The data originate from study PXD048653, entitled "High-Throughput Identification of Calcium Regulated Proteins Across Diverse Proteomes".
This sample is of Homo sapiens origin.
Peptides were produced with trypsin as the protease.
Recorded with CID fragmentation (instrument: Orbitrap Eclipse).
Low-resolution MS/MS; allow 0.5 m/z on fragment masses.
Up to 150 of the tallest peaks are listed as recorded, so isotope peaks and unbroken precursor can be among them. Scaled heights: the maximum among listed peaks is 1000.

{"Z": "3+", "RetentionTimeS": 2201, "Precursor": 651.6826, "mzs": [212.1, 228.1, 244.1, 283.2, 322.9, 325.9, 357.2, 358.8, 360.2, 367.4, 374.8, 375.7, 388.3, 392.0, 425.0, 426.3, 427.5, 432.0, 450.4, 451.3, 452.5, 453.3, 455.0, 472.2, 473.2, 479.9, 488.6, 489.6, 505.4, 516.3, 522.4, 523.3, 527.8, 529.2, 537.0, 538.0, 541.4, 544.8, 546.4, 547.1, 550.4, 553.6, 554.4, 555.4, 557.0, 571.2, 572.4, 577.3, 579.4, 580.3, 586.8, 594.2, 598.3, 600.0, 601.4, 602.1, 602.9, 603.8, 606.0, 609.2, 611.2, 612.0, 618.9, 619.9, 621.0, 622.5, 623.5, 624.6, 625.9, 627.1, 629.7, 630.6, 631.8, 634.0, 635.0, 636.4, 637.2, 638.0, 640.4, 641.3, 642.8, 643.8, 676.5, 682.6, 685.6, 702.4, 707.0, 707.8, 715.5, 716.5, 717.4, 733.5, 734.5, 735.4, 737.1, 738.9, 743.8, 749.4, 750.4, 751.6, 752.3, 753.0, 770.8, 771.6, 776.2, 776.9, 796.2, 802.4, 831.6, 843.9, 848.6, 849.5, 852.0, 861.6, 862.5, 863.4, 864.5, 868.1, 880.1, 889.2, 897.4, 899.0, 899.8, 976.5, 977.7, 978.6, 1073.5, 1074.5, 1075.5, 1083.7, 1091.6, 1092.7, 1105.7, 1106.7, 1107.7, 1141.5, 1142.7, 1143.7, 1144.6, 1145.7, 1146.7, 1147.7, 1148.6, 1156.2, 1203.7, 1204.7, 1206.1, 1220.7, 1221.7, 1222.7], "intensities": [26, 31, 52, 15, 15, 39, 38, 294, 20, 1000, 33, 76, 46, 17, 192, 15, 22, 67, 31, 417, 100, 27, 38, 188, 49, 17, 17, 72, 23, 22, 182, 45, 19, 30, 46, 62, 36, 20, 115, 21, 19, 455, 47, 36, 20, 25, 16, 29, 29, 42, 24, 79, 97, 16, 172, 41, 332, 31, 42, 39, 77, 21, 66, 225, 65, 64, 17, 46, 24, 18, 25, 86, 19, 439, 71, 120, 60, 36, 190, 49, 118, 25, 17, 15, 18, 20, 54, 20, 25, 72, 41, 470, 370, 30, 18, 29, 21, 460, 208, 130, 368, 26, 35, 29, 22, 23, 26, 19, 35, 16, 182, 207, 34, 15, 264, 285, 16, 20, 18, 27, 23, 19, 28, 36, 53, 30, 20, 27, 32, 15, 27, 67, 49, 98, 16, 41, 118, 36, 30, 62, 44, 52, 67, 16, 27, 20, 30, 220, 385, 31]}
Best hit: (tmtpro)-C(cam)NAVINEDPNAK(tmtpro) (almost certain)
Elemental formula: C70[13C]14H139N19[15N]4O27S | Precursor error: -1.2 ppm | Explained intensity: 43% | Source protein: Kinesin-like protein KIF1B (KIF1B, O60333) | Position in protein: 356-367 | Organism: Homo sapiens | Order taken from the database: C1-N2, A3-V4
Interpreted peaks: 367.4 [y4^2] | 733.5 [y4] | 749.4 [b4] | 553.6 [b7^2] | 451.3 [y1] | 752.3 [b11^2] | 602.9 [y8^2] | 862.5 [b5] | 1220.7 [b8] | 750.4 [b4 M+1] | 425.0 [y5^2] | 522.4 [y2] | 848.6 [y5] | 636.4 [y3] | 546.4 [y7^2] | 452.5 [y1 M+1] | 637.2 [y3 M+1] | 1105.7 [b7] | 523.3 [y2 M+1] | 976.5 [b6] | 579.4 [b2] | 1091.6 [y7] | 715.5 [y4-H2O]